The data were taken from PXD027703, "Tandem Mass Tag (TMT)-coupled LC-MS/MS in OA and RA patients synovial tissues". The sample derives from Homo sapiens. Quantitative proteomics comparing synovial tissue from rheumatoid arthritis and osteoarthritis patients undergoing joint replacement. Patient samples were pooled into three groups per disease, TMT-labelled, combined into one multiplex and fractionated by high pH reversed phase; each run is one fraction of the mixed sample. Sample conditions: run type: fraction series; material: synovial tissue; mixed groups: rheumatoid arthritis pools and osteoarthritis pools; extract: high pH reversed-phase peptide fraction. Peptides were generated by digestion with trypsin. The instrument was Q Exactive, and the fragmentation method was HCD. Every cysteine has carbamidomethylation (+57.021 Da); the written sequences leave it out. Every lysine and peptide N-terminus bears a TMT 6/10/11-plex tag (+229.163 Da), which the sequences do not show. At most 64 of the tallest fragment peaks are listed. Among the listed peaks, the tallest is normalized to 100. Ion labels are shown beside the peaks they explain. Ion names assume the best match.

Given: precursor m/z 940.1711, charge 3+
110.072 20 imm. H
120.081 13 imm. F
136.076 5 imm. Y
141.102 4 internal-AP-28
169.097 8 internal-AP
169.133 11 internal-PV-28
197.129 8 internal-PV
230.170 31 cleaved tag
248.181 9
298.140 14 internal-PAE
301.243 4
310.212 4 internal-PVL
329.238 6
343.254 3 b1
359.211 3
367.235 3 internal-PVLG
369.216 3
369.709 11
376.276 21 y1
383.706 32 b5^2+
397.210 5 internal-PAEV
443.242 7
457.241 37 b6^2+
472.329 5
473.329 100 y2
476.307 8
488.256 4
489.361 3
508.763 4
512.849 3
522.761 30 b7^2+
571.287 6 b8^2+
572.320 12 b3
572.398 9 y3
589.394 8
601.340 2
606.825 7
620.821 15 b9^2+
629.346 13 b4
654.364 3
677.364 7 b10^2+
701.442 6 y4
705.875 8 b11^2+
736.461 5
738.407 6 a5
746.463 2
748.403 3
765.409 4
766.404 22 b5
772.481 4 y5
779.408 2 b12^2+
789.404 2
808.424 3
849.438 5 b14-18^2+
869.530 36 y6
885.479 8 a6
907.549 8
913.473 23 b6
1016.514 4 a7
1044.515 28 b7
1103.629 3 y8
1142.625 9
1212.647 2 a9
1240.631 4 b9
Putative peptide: LNDGHFMPVLGFGTYAPAEVPK
Chance of being right: 0.99
Modifications: only the fixed ones | Chemical formula: C126[13C]8H202N28[15N]2O34S | Precursor error: -0.5 ppm | Bond coverage: 18 of 21 | Measured neutral mass: 2817.491 Da